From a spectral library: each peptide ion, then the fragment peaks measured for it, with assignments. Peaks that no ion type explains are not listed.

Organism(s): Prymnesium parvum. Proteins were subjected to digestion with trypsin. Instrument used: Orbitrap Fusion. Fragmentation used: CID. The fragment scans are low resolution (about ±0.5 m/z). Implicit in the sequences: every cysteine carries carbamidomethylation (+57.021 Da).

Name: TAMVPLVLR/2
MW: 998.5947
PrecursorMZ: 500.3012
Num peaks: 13
173.1 14 b2
175.2 4 y1
286.1 3 b3-H2O
288.3 10 y2
304.1 24 b3
375.3 40 a4
403.2 70 b4
414.2 9 y7²⁺
491.2 41 precursor-H2O²⁺
597.5 100 y5
696.5 22 y6
712.4 5 b7
827.5 39 y7
P(correct): 99%